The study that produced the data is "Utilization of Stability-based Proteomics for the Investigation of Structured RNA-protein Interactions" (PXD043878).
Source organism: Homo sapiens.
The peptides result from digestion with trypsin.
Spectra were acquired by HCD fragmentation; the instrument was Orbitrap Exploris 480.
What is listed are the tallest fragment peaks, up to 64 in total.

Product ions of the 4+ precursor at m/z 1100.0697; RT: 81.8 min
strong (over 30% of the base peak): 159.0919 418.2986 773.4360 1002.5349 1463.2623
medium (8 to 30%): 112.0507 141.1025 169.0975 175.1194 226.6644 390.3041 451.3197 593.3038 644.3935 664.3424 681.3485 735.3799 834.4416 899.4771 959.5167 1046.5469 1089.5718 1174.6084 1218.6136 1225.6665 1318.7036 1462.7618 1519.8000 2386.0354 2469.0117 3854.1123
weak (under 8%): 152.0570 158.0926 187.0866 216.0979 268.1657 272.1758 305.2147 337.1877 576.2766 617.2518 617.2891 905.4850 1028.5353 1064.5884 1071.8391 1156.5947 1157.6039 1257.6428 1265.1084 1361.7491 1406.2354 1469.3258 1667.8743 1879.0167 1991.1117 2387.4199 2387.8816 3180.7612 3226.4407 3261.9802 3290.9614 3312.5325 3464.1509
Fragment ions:
y1	175.1194
y5	593.3038
y6	664.3424
y7	735.3799
y8	834.4416
y9	905.4850
y10	1002.5349
y11	1089.5718
y12	1218.6136
y17	1667.8743
y24^2+	1225.6665
y25^2+	1318.7036
b1	418.2986
b3	644.3935
b4	773.4360
b5	959.5167
b6	1046.5469
b7	1174.6084
b23^2+	1462.7618
y1-17	158.0926
y5-17	576.2766
b6-18	1028.5353
b7-18	1156.5947
a1	390.3041
internal PA-28	141.1025
internal PA	169.0975
internal SQ	216.0979
internal PAV	268.1657
internal PPAA	337.1877
W immonium	159.0919
tag ion	305.2147
b7-18 iso1	1157.6039
b23^2+ iso1	1463.2623
Interpretation: (+304.21)-LPEEWSQWLGGSSWPGYVRPLPPAAIESPAVAAPAYSR
Certainty: very strong
Modifications: a TMTpro tag on the N-terminus | Calculated monoisotopic mass: 4396.2605 Da | Intensity explained: 74% | Bonds covered: 19 of 37 | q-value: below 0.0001 | From protein: Heat shock protein beta-1 (HSPB1, P04792) | Location: 38-75